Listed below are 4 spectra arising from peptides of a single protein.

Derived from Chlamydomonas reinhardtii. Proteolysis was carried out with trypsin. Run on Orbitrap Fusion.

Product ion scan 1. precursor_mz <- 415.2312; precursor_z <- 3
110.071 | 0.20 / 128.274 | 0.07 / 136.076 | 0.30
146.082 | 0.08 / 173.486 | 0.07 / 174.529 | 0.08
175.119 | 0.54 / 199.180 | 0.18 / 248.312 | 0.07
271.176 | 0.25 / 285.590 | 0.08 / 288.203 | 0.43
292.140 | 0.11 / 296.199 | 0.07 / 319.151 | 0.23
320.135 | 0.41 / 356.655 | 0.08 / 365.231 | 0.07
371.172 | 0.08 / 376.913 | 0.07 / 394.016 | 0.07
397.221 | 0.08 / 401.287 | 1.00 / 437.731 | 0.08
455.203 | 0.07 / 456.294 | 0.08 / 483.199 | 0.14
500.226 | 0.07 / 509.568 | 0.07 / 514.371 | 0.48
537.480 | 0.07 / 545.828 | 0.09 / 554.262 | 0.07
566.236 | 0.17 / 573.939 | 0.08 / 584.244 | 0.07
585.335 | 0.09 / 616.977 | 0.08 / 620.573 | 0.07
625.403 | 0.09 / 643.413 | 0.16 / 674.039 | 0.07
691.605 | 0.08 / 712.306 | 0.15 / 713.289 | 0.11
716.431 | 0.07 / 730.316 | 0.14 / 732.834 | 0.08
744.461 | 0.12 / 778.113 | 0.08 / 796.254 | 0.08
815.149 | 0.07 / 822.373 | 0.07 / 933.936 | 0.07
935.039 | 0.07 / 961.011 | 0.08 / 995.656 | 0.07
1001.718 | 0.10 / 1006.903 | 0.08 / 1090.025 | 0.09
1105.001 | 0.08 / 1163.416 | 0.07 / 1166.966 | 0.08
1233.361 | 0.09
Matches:
#1 QAHYTEILLR, almost certain, 99%
Identified fragments:
* 401.287 = y3
* 175.119 = y1
* 514.371 = y4
* 288.203 = y2
* 320.135 = b3-17
* 136.076 = imm(Y)
* 271.176 = y2-17
* 319.151 = b3-18
* 110.071 = imm(H)
* 643.413 = y5
* 712.306 = b6-18
* 483.199 = b4-17
* 730.316 = b6
* 744.461 = y6
* 713.289 = b6-17
* 625.403 = y5-18
* 356.655 = b6-18^2
* 584.244 = b5-17
* 500.226 = b4

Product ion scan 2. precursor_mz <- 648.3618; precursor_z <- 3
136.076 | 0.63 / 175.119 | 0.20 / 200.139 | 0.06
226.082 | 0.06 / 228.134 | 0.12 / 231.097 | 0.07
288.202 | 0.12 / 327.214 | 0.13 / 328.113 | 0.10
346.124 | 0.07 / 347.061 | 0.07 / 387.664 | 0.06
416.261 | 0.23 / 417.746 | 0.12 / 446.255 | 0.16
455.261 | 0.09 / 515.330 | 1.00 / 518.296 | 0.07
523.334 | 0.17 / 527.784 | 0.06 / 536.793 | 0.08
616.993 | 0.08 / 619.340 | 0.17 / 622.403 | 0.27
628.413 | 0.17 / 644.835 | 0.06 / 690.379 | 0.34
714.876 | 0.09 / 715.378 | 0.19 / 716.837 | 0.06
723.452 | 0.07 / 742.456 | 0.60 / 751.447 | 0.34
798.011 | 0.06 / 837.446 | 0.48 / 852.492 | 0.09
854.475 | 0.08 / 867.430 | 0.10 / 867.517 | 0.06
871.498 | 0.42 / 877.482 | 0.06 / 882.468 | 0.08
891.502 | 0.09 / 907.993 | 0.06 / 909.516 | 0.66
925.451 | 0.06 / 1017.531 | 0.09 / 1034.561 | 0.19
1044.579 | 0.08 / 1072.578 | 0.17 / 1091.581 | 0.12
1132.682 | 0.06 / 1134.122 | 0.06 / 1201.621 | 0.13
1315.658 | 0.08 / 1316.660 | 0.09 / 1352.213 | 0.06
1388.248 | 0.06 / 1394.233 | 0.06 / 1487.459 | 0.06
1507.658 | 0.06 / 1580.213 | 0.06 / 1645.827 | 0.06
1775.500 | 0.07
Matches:
#1 AVRPVVETGYENIVQIR, almost certain, 99%
Identified fragments:
* 515.330 = y4
* 909.516 = b9
* 136.076 = imm(Y)
* 742.456 = y6
* 871.498 = y7
* 751.447 = b7
* 622.403 = b6
* 416.261 = y3
* 175.119 = y1
* 1034.561 = y8
* 1072.578 = b10
* 523.334 = b5
* 628.413 = y5
* 446.255 = b9-18^2
* 327.214 = b3
* 1201.621 = b11
* 228.134 = internal NI
* 417.746 = b8-18^2
* 1091.581 = y9
* 288.202 = y2
* 455.261 = b9^2
* 1017.531 = y8-17
* 1316.660 = b12 13C
* 714.876 = b13^2
* 852.492 = b8
* 891.502 = b9-18
* 1315.658 = b12
* 536.793 = b10^2
* 1044.579 = a10
* 854.475 = y7-17
* 723.452 = a7
* 231.097 = internal ET
* 527.784 = b10-18^2
* 200.139 = internal NI-28
Likely co-fragmented peptide: EESLFATTLER, 2+, precursor 648.33. Ions: b3 346.124, y4 518.296, y5 619.340, y6 690.379, y7 837.446

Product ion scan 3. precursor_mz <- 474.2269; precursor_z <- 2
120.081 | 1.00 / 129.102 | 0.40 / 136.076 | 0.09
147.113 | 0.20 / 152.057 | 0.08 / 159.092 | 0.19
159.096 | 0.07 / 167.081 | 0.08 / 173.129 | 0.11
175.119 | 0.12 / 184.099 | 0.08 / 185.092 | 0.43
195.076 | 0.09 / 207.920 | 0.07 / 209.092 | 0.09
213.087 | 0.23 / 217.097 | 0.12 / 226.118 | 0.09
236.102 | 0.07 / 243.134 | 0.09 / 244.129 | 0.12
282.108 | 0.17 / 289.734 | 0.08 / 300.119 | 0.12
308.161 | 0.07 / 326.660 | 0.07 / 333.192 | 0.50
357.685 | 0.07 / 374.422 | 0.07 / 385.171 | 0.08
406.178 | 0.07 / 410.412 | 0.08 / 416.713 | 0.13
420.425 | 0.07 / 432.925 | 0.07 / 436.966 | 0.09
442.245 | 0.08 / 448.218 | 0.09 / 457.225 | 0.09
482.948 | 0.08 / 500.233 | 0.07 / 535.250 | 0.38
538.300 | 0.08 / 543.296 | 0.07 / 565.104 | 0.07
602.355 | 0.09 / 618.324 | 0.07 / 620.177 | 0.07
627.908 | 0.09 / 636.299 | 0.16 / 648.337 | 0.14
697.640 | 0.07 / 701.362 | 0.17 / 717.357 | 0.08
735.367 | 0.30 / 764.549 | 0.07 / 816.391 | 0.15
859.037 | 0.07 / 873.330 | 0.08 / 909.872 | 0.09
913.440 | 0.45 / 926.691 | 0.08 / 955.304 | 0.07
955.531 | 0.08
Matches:
#1 DPSLSDWK, almost certain, 99%
Identified fragments:
* 333.192 = y2
* 185.092 = a2
* 129.102 = y1-18
* 535.250 = y4
* 735.367 = y6
* 213.087 = b2
* 147.113 = y1
* 159.092 = imm(W)
* 282.108 = b3-18
* 648.337 = y5
* 416.713 = y7^2
* 300.119 = b3
* 448.218 = y3
* 195.076 = b2-18
* 717.357 = y6-18
* 500.233 = b5

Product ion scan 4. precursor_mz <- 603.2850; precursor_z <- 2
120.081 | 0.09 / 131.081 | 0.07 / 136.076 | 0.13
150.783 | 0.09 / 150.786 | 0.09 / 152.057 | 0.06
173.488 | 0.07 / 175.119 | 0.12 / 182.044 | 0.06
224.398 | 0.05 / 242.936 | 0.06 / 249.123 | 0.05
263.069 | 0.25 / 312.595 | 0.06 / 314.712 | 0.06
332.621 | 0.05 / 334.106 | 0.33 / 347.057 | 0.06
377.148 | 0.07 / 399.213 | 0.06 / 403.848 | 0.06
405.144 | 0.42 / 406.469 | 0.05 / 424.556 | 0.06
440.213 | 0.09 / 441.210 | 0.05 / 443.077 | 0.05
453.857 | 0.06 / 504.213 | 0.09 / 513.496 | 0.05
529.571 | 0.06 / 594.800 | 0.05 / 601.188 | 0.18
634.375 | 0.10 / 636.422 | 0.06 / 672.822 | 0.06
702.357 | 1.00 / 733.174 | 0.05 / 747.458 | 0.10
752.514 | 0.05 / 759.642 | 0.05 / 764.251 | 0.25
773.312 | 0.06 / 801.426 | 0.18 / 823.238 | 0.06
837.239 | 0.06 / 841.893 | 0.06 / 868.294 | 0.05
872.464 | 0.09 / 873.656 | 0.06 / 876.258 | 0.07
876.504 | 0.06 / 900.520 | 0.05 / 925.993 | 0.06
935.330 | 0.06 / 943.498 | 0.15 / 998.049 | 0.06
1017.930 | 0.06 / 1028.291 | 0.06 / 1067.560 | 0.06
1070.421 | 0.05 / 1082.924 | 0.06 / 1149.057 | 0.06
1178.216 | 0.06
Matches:
#1 DM(ox)AAVPFPADR, almost certain, 99%
Identified fragments:
* 702.357 = y6
* 405.144 = b4
* 334.106 = b3
* 263.069 = b2
* 801.426 = y7
* 943.498 = y9
* 175.119 = y1
* 504.213 = b5
* 120.081 = imm(F)
* 872.464 = y8
* 440.213 = b5-64
* 377.148 = a4
* 441.210 = y4-17

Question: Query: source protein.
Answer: Haloacid dehalogenase (CHLRE_06g278117v5, A0A2K3DNW2).

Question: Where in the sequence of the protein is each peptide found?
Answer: AVRPVVETGYENIVQIR (66-82), QAHYTEILLR (164-173), DMAAVPFPADR (174-184), DPSLSDWK (228-235).

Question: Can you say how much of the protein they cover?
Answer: Of the 272 residues in the protein, the peptides cover 46, or 17%.